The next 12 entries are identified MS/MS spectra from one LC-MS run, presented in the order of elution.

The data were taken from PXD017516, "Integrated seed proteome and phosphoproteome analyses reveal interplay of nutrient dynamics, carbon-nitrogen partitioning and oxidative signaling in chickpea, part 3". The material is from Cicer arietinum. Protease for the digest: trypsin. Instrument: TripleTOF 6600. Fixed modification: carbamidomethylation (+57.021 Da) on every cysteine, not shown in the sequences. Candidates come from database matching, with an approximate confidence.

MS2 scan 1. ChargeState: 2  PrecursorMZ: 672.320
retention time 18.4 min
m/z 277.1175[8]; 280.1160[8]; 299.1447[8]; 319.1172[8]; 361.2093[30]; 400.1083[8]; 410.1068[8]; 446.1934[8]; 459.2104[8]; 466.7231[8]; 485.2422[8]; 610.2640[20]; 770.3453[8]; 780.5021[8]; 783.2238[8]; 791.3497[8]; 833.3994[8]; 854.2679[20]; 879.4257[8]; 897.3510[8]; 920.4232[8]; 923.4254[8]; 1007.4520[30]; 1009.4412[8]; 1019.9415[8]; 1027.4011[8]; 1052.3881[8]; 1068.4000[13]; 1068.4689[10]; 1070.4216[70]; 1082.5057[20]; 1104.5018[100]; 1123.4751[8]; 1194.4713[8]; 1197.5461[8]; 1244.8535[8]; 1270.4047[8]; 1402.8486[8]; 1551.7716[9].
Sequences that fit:
1. [Gln->pyro-Glu]-QKPSSDVEEVDK (very strong)
Annotated peaks:
  1104.5018 y10
  361.2093 y3
  1007.4520 y9
  1082.5057 b10
  833.3994 y7
  920.4232 y8
  1197.5461 b11

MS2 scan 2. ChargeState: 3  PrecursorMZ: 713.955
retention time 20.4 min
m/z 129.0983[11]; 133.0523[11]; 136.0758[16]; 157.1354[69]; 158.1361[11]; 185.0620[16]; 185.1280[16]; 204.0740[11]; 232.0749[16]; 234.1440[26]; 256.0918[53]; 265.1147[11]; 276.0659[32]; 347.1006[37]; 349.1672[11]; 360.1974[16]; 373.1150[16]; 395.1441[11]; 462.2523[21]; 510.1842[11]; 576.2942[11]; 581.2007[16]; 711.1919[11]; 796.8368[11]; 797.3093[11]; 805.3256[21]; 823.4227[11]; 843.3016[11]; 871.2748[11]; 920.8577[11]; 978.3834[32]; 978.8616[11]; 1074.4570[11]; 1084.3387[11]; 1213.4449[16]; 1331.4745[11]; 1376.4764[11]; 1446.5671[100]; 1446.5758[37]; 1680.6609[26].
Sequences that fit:
1. AIDCAYPCDNSCHNLDSK (very strong)
Annotated peaks:
  157.1354 a2
  1446.5758 y12
  347.1006 DCA internal
  978.3834 y16^2+
  234.1440 y2
  1680.6609 y14
  462.2523 y4
  805.3256 y13^2+
  136.0758 imm. Y
  185.1280 b2
  373.1150 PCD internal
  576.2942 y5
  349.1672 y3
  920.8577 y15^2+
  1074.4570 y9

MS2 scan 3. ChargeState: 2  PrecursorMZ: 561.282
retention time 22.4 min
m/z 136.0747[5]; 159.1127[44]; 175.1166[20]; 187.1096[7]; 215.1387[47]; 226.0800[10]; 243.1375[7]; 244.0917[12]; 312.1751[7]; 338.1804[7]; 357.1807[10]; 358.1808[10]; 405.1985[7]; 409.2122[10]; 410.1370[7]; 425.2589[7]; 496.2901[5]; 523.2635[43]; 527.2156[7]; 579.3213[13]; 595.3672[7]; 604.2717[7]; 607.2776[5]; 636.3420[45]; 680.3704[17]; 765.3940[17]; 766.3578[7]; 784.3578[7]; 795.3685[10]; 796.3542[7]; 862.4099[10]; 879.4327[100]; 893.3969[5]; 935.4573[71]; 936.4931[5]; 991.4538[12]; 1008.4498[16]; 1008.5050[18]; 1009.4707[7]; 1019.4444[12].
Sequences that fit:
1. LENELNAYR (very strong)
Annotated peaks:
  879.4327 y7
  215.1387 a2
  636.3420 y5
  523.2635 y4
  175.1166 y1
  765.3940 y6
  244.0917 EN internal
  991.4538 y8-17
  357.1807 b3
  409.2122 y3
  862.4099 y7-17
  243.1375 b2
  338.1804 y2
  766.3578 b7-18
  136.0747 imm. Y

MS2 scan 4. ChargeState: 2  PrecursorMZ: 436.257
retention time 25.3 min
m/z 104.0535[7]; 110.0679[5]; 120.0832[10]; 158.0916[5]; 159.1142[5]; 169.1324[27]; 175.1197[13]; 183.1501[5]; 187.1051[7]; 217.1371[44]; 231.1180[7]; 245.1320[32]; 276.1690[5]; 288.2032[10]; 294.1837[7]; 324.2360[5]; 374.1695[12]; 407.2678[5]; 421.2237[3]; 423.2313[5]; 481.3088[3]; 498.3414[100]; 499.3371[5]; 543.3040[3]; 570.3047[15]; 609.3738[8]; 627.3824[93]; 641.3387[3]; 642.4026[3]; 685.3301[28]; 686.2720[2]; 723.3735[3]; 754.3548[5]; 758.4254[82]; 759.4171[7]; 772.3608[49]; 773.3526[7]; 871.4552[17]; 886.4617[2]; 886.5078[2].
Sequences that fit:
1. IMEPIIR (very strong)
Annotated peaks:
  498.3414 y4
  627.3824 y5
  758.4254 y6
  217.1371 a2
  245.1320 b2
  175.1197 y1
  374.1695 b3
  288.2032 y2
  609.3738 y5-18
  104.0535 imm. M
  158.0916 y1-17
  481.3088 y4-17

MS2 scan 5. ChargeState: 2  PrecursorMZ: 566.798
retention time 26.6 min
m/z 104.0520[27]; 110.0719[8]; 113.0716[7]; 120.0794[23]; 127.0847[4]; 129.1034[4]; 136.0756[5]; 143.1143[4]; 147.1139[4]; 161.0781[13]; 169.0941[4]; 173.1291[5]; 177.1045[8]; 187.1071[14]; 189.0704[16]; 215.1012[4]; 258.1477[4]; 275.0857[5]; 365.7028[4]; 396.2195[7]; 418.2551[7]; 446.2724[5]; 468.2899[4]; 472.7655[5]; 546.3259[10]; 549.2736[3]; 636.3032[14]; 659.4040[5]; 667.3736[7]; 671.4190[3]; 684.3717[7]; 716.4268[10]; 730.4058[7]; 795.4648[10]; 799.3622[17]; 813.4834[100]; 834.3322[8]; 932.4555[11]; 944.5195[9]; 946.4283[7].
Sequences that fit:
1. GMMPGIQGTLK (very strong)
Annotated peaks:
  813.4834 y8
  104.0520 imm. M
  189.0704 b2
  716.4268 y7
  546.3259 y5
  795.4648 y8-18
  944.5195 y9
  472.7655 y9^2+
  659.4040 y6
  129.1034 y1-18
  147.1139 y1

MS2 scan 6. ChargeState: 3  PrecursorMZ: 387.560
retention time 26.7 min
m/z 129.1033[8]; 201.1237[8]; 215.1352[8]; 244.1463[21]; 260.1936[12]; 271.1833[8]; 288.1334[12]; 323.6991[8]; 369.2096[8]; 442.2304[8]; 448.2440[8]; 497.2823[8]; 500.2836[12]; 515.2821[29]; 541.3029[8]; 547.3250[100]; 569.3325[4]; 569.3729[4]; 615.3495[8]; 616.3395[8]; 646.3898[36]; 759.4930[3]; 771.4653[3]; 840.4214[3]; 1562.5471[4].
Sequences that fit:
1. TKDGLVTWIK (strong)
Annotated peaks:
  547.3250 y4
  646.3898 y5
  515.2821 b5
  260.1936 y2
  288.1334 TW internal
  500.2836 LVTW internal
  129.1033 y1-18
  201.1237 VT internal
  323.6991 y5^2+
  442.2304 b8-18^2+

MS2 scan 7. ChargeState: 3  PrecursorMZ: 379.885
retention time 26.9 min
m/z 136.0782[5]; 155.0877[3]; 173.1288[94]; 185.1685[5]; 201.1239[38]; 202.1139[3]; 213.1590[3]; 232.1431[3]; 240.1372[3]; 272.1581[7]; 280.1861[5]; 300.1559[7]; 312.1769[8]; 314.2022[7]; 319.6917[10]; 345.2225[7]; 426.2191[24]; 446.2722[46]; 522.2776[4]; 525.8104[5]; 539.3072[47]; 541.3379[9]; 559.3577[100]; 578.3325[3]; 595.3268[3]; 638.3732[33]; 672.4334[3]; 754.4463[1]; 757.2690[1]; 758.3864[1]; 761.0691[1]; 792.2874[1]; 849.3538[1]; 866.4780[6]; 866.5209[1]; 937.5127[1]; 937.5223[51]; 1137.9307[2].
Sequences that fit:
1. SLADIVINHR (very strong)
Annotated peaks:
  173.1288 a2
  937.5223 y8
  539.3072 y4
  201.1239 b2
  638.3732 y5
  426.2191 y3
  319.6917 y5^2+
  312.1769 y2
  272.1581 b3
  300.1559 LAD internal
  866.4780 y7
  525.8104 y9^2+
  522.2776 y4-17
  213.1590 IV internal

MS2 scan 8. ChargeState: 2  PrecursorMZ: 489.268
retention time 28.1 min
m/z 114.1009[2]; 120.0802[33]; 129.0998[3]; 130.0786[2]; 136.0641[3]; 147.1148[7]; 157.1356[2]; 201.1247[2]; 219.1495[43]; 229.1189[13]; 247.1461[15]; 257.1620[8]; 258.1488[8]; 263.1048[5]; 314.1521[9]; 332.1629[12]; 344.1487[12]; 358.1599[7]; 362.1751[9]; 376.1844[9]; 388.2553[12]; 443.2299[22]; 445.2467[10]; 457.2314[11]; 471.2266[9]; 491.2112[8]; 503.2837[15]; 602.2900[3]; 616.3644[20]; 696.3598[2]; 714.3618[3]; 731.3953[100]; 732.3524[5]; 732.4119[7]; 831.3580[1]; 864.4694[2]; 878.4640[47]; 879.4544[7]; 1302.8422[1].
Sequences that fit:
1. VFDIDLQK (very strong)
Annotated peaks:
  731.3953 y6
  878.4640 y7
  219.1495 a2
  120.0802 imm. F
  616.3644 y5
  247.1461 b2
  503.2837 y4
  229.1189 DI internal
  344.1487 DID internal
  388.2553 y3
  457.2314 DIDL internal
  362.1751 b3
  257.1620 y2-18
  491.2112 FDID internal
  258.1488 y2-17
  147.1148 y1
  263.1048 FD internal
  714.3618 y6-17
  201.1247 DI-28 internal

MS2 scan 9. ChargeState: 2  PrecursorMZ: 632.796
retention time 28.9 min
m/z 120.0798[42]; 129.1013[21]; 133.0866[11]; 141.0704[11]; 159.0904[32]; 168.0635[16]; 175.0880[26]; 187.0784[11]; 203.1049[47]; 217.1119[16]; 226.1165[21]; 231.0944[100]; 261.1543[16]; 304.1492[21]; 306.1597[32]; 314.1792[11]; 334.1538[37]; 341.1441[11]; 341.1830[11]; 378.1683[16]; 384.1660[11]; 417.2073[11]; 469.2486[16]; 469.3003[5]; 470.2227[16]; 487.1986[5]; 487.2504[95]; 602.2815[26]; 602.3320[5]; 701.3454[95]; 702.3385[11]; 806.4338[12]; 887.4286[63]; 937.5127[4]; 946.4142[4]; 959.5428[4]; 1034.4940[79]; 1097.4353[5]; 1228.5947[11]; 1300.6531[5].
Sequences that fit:
1. TEFWVDPENK (very strong)
Annotated peaks:
  231.0944 b2
  487.2504 y4
  701.3454 y6
  1034.4940 y8
  887.4286 y7
  203.1049 a2
  120.0798 imm. F
  334.1538 FW internal
  159.0904 imm. W
  306.1597 FW-28 internal
  602.2815 y5
  129.1013 y1-18
  261.1543 y2
  378.1683 b3
  469.2486 y4-18
  470.2227 y4-17
  341.1441 PEN internal

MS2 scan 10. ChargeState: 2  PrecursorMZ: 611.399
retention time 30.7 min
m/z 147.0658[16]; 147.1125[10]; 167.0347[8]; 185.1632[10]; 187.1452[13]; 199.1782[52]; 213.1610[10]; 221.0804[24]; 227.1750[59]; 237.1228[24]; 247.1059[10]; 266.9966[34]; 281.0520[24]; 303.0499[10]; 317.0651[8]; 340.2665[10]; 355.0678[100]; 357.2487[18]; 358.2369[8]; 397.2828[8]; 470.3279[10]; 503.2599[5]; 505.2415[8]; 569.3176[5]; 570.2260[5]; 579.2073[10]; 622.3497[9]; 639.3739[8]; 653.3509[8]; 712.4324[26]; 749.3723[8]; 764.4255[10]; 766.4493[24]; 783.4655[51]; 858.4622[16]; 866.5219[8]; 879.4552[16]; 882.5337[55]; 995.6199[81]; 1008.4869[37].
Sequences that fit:
1. IIIVANQLPIK (strong)
Annotated peaks:
  995.6199 y9
  227.1750 b2
  882.5337 y8
  199.1782 a2
  783.4655 y7
  712.4324 y6
  766.4493 y7-17
  357.2487 y3
  147.1125 y1
  185.1632 IV-28 internal
  213.1610 IV internal
  470.3279 y4

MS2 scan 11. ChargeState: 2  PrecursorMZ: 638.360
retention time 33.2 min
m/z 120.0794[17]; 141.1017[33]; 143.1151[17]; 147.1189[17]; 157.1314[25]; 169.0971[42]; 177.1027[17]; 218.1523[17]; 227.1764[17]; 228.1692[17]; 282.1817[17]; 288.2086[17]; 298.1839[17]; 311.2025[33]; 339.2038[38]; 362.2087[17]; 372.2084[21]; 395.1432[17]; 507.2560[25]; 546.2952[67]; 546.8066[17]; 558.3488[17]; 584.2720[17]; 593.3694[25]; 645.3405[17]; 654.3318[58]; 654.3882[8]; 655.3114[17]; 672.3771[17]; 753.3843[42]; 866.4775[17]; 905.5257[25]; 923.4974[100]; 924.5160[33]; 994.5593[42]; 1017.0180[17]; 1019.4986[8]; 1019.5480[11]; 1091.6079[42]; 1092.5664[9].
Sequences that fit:
1. IAPAGLVFSCLK (very strong)
Annotated peaks:
  923.4974 y8
  546.2952 y10^2+
  654.3318 y5
  753.3843 y6
  1091.6079 y10
  339.2038 PAGL internal
  157.1314 a2
  507.2560 y4
  120.0794 imm. F
  282.1817 b3
  866.4775 y7

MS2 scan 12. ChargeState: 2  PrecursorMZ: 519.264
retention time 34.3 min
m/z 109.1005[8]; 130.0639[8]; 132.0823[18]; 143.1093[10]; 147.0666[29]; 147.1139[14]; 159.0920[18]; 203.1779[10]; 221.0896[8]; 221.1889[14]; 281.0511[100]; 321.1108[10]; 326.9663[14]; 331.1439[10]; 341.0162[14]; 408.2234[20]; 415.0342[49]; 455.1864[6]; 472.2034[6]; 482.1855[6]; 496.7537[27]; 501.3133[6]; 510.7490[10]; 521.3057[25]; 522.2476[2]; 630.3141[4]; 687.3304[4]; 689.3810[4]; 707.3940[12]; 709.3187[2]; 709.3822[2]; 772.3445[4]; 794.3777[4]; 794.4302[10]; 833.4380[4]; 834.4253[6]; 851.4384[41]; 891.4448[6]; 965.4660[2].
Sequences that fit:
1. WGSWLGGFK (very strong)
Annotated peaks:
  851.4384 y8
  521.3057 y5
  408.2234 y4
  159.0920 imm. W
  147.1139 y1
  707.3940 y6
  331.1439 b3
  510.7490 p-17^2+
  794.4302 y7
  834.4253 y8-17
  630.3141 b5
  687.3304 b6
  833.4380 y8-18